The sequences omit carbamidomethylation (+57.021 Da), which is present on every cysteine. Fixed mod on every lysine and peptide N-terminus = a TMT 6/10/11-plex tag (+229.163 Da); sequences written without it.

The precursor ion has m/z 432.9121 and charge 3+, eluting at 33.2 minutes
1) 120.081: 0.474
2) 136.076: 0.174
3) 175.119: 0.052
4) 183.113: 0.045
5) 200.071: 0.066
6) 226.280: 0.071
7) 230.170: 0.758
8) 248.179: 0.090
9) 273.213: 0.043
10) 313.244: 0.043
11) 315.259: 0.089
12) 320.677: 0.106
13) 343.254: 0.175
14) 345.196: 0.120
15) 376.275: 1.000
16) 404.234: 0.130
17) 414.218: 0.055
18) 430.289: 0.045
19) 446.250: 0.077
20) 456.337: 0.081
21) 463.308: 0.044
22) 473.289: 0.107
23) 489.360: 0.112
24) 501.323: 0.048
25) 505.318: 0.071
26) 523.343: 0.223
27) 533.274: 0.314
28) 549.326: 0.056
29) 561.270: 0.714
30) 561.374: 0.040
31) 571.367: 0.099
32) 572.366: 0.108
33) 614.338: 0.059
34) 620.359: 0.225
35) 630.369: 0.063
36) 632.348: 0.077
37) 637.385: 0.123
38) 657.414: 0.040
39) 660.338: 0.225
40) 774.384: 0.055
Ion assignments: 120.081 immonium F; 230.170 cleaved tag; 345.196 b(1); 376.275 y(1); 404.234 a(2); 414.218 b(2)-18; 523.343 y(2); 533.274 a(3); 561.270 b(3); 620.359 y(3)-17; 632.348 a(4); 637.385 y(3); 660.338 b(4); 774.384 b(5)
Peptide matches:
1. DSEVNFK [very high]
Formula: C52[13C]8H95N11[15N]2O18
Matched intensity: 69%
Bond coverage: 5 of 6
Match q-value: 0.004
Organism: Homo sapiens
Residues whose order the peaks leave open: S2-E3

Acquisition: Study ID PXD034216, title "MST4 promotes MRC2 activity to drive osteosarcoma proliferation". The biological source of the sample is Homo sapiens. Cell pellets lysed in SDT buffer, FASP trypsin digestion, TMT 6-plex labelling, high-pH reverse-phase fractionation, nanoLC C18 separation, Orbitrap data-dependent top10 HCD acquisition in positive mode. Conditions of this sample: strain: SaOS-2; material: osteosarcoma cells; tmt mix: MST4 overexpression and empty vector control, three replicates each. The digest was prepared with trypsin. Peptides were fragmented with HCD and the spectra were recorded on Orbitrap Fusion.